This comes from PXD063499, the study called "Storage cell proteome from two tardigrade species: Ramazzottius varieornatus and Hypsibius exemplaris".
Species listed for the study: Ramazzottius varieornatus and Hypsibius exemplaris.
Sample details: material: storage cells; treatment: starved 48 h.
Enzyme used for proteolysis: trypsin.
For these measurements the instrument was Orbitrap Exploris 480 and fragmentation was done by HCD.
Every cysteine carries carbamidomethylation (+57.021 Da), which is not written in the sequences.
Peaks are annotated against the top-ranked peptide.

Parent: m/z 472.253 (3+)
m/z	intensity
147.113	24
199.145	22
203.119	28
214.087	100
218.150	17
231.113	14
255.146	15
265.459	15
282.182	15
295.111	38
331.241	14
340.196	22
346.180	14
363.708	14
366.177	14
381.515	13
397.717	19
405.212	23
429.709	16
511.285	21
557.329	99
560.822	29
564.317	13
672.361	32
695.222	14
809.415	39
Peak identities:
- y1 +K, 147.113
- y2 +A, 218.150
- y5 +PEL, 557.329
- y6 +D, 672.361
- y7 +H, 809.415
- y7^2+, 405.212
- y9^2+ +VL, 511.285
- y10^2+ +V, 560.822
- b2 +FM[Oxidation], 295.111
- b7^2+, 429.709
- b2-64, 231.113
- VV internal, 199.145
- M[Oxidation]VV internal, 346.180
- LHD internal, 366.177
Suggested sequence: FM[Oxidation]VVLHDPELAK
ID confidence: 0.99
Next best: none in contention
PTMs: oxidation on M2
Elemental formula: C65H103N15O18S
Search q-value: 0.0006
From protein: Cytochrome P450 2J6 (BV898_12468, A0A1W0WDH1)
Residues: 72-83
Protein's organism: Hypsibius exemplaris
Measured neutral mass: 1413.737 Da
Stretches of unproven order: F1-M2, V4-L5, P8-L10